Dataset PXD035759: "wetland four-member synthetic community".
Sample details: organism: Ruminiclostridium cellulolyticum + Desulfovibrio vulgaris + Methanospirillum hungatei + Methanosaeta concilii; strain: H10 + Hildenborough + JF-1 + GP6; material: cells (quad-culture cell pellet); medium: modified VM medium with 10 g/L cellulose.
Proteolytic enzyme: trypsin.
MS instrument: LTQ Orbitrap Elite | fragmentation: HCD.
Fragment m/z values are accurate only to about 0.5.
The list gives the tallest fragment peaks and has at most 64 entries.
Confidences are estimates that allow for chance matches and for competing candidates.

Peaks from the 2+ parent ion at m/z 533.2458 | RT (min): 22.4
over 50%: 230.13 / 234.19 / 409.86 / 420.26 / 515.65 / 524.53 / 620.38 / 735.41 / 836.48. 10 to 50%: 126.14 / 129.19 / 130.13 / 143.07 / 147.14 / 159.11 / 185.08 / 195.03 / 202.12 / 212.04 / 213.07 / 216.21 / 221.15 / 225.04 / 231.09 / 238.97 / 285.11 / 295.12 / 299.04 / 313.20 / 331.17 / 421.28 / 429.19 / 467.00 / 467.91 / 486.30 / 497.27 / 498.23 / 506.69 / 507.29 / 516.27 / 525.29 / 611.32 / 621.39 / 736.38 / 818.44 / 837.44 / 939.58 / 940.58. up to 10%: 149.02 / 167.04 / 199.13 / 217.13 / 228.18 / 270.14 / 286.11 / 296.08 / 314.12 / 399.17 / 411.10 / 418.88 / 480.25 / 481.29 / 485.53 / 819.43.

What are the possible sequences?
1) DNTDSIWSK 99%

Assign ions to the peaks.
- y1-H2O, 129.19
- y1, 147.14
- imm(W), 159.11
- a2, 202.12
- b2-H2O, 212.04
- b2-NH3, 213.07
- y2-H2O, 216.21
- b2, 230.13
- y2, 234.19
- b3-H2O, 313.20
- b3, 331.17
- y7^2+, 418.88
- y3, 420.26
- y3 isotope, 421.28
- b4-NH3, 429.19
- prec-H2O^2+, 524.53
- y5, 620.38
- y5 isotope, 621.39
- y6, 735.41
- y6 isotope, 736.38
- y7-H2O, 818.44
- y7, 836.48
- y7 isotope, 837.44

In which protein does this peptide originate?
Peptidase C39-like domain-containing protein (Ccel_2796, B8I7M2, Ruminiclostridium cellulolyticum), residues 51 to 59.

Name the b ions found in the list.
b2 and b3.

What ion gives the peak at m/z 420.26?
m/z 420.26 is due to y3, that is, the last 3 residues (WSK), charge 1+.

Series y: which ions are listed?
y1, y2, y3, y5, y6 and y7.